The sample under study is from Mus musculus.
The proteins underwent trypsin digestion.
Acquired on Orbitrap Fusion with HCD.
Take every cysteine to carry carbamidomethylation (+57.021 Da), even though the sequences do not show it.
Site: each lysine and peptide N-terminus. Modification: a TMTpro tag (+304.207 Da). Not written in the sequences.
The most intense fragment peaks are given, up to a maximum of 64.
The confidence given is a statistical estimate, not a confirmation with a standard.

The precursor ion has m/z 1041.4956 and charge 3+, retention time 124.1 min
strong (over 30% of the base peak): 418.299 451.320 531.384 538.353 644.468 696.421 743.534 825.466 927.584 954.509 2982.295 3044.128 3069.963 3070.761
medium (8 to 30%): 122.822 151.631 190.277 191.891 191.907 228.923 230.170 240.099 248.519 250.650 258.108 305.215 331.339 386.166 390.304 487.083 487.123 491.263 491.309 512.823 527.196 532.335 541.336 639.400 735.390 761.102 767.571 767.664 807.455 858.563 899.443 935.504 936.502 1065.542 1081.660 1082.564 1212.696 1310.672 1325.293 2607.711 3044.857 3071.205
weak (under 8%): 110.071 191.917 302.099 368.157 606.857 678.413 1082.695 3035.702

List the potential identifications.
ILLVDS(+79.97)PGMGDGEDEQQEEGTSK
How sure: secure, 99%
Alternatives: -

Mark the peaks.
240.099: EQ-H2O internal, 258.108: EQ internal, 302.099: DGE internal, 305.215: intact tag, 368.157: EQQ-H2O internal, 386.166: EQQ internal, 390.304: a1, 418.299: b1, 451.320: y1, 531.384: b2, 538.353: y2, 639.400: y3, 644.468: b3, 678.413: y4-H2O, 696.421: y4, 743.534: b4, 807.455: y5-H2O, 825.466: y5, 858.563: b5, 927.584: b6-H3PO4, 936.502: y6-H2O, 954.509: y6, 1065.542: y7-NH3, 1081.660: b8-H3PO4, 1082.564: y7, 1212.696: b9-H3PO4, 1310.672: b9